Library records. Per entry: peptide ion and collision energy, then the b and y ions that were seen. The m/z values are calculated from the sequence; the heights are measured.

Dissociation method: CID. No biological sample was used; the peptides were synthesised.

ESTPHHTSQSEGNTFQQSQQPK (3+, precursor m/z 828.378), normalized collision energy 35
244.17	70	y2
372.22	80	y3
422.22	20	y7^2
495.75	40	y8^2
500.28	60	y4
503.22	10	b9^2
546.28	50	y9^2
552.24	20	b5
587.31	290	y5
603.30	40	y10^2
611.26	80	b11^2
631.81	60	y11^2
639.77	30	b12^2
689.30	50	b6
696.33	110	y12^2
715.37	300	y6
739.85	90	y13^2
747.32	300	b14^2
790.35	60	b7
803.88	80	y14^2
820.85	70	b15^2
843.43	310	y7
847.39	20	y15^2
877.38	90	b8
884.88	280	b16^2
897.92	30	y16^2
948.91	280	b17^2
966.45	60	y17^2
990.50	350	y8
992.42	140	b18^2
1005.44	40	b9
1056.45	270	b19^2
1083.50	110	y19^2
1091.55	130	y9
1092.47	90	b10
1120.48	999	b20^2
1134.03	20	y20^2
1169.01	20	b21^2
1205.59	40	y10
1221.51	60	b11
1262.61	80	y11
1278.53	30	b12
1391.66	10	y12
1392.58	40	b13
1478.69	20	y13
1493.63	10	b14
1640.69	10	b15

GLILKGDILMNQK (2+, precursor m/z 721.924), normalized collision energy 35
275.17	20	y2
284.20	190	b3
397.28	60	b4
523.79	100	y9^2
580.33	490	y10^2
582.40	10	b6
633.34	10	y5
636.87	410	y11^2
648.87	30	b12^2
693.41	70	y12^2
697.42	10	b7
918.47	10	y8
1046.57	999	y9
1159.65	350	y10
1168.68	50	b11
1272.73	30	y11
1296.73	60	b12

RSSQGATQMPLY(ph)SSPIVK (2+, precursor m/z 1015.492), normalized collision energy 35
331.17	20	b3
359.27	10	y3
456.32	270	y4
459.23	60	b4
516.25	30	b5
522.75	40	b10^2
542.28	30	y9^2
543.35	80	y5
579.29	20	b11^2
587.29	150	b6
607.80	40	y10^2
630.38	100	y6
688.34	100	b7
700.81	80	b12^2
722.35	50	y12^2
744.32	90	b13^2
786.38	20	y14^2
787.84	10	b14^2
816.40	370	b8
836.36	60	b15^2
850.41	40	y15^2
873.41	120	y7
892.91	120	b16^2
893.93	130	y16^2
937.44	70	y17^2
942.44	260	b17^2
947.44	999	b9
986.50	110	y8
1044.49	70	b10
1083.55	639	y9
1157.57	210	b11
1214.59	200	y10
1400.60	180	b12
1443.70	110	y12
1487.63	90	b13
1514.73	20	y13
1571.75	50	y14
1574.67	150	b14
1784.80	100	b16
1786.84	140	y16
1873.88	10	y17
1883.87	50	b17

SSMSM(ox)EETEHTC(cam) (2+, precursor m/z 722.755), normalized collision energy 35
280.10	180	y2
306.11	90	b3
388.65	10	y6^2
393.14	30	b4
417.16	460	y3
540.18	160	b5
546.20	240	y4
570.20	80	y9^2
583.21	120	b10^2
633.73	440	b11^2
635.72	170	y10^2
647.25	999	y5
669.22	320	b6
679.24	170	y11^2
776.29	360	y6
798.26	310	b7
899.31	90	b8
905.33	539	y7
1028.35	190	b9
1052.37	240	y8
1139.40	629	y9
1165.41	260	b10
1266.46	190	b11
1357.47	20	y11

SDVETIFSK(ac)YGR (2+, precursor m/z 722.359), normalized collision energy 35
232.14	60	y2
302.13	20	b3
395.20	280	y3
431.18	50	b4
532.22	80	b5
565.31	210	y4
571.80	10	y9^2
621.33	60	y10^2
645.31	260	b6
652.34	440	y5
792.38	160	b7
799.41	999	y6
879.41	90	b8
912.49	180	y7
1013.54	230	y8
1049.52	160	b9
1142.58	80	y9
1212.58	140	b10
1269.60	60	b11

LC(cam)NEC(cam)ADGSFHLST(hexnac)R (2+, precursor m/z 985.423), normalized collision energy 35
388.16	40	b3
479.25	40	y2
517.21	90	b4
566.28	340	y3
611.79	20	y9^2
677.24	130	b5
679.36	210	y4
702.79	10	b12^2
746.30	20	b13^2
748.28	120	b6
791.84	80	y12^2
816.42	270	y5
848.87	80	y13^2
863.30	999	b7
898.37	60	b14^2
920.32	150	b8
928.88	50	y14^2
963.49	440	y6
1007.36	80	b9
1050.52	40	y7
1107.54	829	y8
1154.42	70	b10
1222.57	130	y9
1291.48	450	b11
1293.61	90	y10
1404.57	649	b12
1453.64	100	y11
1491.60	120	b13
1582.68	40	y12
1795.73	50	b14

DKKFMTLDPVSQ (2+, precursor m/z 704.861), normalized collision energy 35
234.11	150	y2
244.13	10	b2
372.22	20	b3
430.23	629	y4
519.29	30	b4
545.26	150	y5
588.31	60	b10^2
631.83	140	b11^2
647.35	230	y11^2
650.33	120	b5
658.34	30	y6
751.38	60	b6
759.39	90	y7
864.46	280	b7
890.43	50	y8
979.49	999	b8
1037.50	40	y9
1165.59	50	y10
1175.61	230	b10
1262.64	70	b11

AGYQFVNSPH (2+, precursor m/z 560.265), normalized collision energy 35
253.13	130	y2
292.13	330	b3
340.16	300	y3
414.70	150	y7^2
420.19	260	b4
454.20	629	y4
496.24	440	y8^2
524.75	90	y9^2
553.27	410	y5
567.26	110	b5
666.32	440	b6
700.34	999	y6
780.37	300	b7
828.40	240	y7
867.40	80	b8
964.45	10	b9
991.46	10	y8

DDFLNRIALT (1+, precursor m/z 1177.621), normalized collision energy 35
761.36	40	b6
800.50	30	y7
874.44	20	b7
945.48	40	b8
947.57	999	y8
1058.56	220	b9
1062.59	689	y9